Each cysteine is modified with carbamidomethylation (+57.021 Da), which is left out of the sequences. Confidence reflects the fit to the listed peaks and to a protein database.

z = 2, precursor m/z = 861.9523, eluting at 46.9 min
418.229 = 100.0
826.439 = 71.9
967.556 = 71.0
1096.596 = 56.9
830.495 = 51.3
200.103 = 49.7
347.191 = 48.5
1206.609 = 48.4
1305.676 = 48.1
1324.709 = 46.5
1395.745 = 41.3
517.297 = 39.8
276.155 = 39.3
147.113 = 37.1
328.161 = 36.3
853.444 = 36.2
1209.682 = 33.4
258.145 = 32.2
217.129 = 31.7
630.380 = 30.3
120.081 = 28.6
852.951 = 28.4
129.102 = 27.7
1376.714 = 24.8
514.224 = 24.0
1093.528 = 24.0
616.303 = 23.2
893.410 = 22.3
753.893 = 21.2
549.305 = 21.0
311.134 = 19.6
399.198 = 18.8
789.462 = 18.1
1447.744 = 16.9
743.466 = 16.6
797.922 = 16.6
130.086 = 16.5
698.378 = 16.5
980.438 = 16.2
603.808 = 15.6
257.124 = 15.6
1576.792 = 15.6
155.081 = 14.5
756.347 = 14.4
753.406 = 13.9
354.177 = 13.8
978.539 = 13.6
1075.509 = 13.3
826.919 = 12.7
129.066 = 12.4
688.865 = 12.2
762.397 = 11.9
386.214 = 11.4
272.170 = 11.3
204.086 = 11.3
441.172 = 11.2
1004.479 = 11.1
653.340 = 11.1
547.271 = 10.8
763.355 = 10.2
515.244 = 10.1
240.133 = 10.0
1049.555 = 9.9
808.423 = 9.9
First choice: AGAQADLEHSLLVAAEK
Assignment confidence: 99%
Other possibilities: none in contention
Elemental formula: C74H123N21O26
Theoretical neutral mass: 1721.8948 Da
Matched intensity: 82%
Species: Homo sapiens
Residues the ladder does not order: none
Labelled peaks:
418.229 = 100.0 "y4"
826.439 = 71.9 "y16++"
967.556 = 71.0 "y9"
1096.596 = 56.9 "y10"
830.495 = 51.3 "y8"
200.103 = 49.7 "b3"
347.191 = 48.5 "y3"
1206.609 = 48.4 "b12"
1305.676 = 48.1 "b13"
1324.709 = 46.5 "y12"
1395.745 = 41.3 "y13"
517.297 = 39.8 "y5"
276.155 = 39.3 "y2"
147.113 = 37.1 "y1"
328.161 = 36.3 "b4"
853.444 = 36.2 "parent-NH3++"
1209.682 = 33.4 "y11"
258.145 = 32.2 "y2-H2O"
217.129 = 31.7 "?"
630.380 = 30.3 "y6"
120.081 = 28.6 "?"
852.951 = 28.4 "parent-H2O++"
129.102 = 27.7 "y1-H2O"
1376.714 = 24.8 "b14"
514.224 = 24.0 "b6"
1093.528 = 24.0 "b11"
616.303 = 23.2 "?"
893.410 = 22.3 "b9"
753.893 = 21.2 "y14-NH3++"
549.305 = 21.0 "?"
311.134 = 19.6 "b4-NH3"
399.198 = 18.8 "b5"
789.462 = 18.1 "?"
1447.744 = 16.9 "b15"
743.466 = 16.6 "y7"
797.922 = 16.6 "y15++"
130.086 = 16.5 "y1-NH3"
698.378 = 16.5 "y13++"
980.438 = 16.2 "b10"
603.808 = 15.6 "b12++"
257.124 = 15.6 "GAQ internal"
1576.792 = 15.6 "b16"
155.081 = 14.5 "?"
756.347 = 14.4 "b8"
753.406 = 13.9 "y14-H2O++"
354.177 = 13.8 "?"
978.539 = 13.6 "?"
1075.509 = 13.3 "b11-H2O"
826.919 = 12.7 "?"
129.066 = 12.4 "b2"
688.865 = 12.2 "b14++"
762.397 = 11.9 "?"
386.214 = 11.4 "?"
272.170 = 11.3 "?"
204.086 = 11.3 "?"
441.172 = 11.2 "?"
1004.479 = 11.1 "?"
653.340 = 11.1 "b13++"
547.271 = 10.8 "b11++"
763.355 = 10.2 "?"
515.244 = 10.1 "?"
240.133 = 10.0 "?"
1049.555 = 9.9 "?"
808.423 = 9.9 "?"

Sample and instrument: The specimen is from Homo sapiens. Ion dissociation was performed by HCD.